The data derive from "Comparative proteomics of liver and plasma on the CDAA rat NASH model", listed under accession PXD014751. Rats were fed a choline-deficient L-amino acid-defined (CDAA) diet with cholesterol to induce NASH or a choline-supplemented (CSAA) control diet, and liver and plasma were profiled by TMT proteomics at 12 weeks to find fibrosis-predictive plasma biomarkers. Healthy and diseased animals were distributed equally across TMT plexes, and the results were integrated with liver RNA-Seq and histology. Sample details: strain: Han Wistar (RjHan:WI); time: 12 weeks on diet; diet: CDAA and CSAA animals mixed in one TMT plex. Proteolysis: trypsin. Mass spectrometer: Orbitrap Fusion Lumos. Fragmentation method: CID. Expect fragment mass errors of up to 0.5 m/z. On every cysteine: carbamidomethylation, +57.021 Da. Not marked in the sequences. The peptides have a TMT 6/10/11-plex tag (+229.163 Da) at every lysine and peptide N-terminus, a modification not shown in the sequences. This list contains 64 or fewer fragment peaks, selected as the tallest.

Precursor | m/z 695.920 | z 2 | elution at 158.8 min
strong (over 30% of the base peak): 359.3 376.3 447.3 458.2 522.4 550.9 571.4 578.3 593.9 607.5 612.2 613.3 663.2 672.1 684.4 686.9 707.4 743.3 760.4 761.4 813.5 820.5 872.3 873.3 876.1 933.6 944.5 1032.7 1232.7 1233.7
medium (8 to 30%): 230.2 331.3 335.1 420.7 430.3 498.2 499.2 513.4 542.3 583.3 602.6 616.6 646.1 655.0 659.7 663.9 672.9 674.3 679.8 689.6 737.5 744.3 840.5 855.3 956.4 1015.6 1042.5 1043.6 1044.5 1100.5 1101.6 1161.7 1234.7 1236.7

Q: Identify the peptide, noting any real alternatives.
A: EVLIEMAK - 99%

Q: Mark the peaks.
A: 331.3 -> a1; 359.3 -> b1; 376.3 -> y1; 430.3 -> a2 or y2-NH3; 447.3 -> y2; 458.2 -> b2; 571.4 -> b3; 578.3 -> y3; 684.4 -> b4; 686.9 -> parent-H2O++; 707.4 -> y4; 813.5 -> b5; 820.5 -> y5; 933.6 -> y6; 944.5 -> b6; 1015.6 -> b7; 1032.7 -> y7

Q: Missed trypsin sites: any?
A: Zero missed sites.

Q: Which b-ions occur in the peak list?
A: b1, b2, b3, b4, b5, b6 and b7.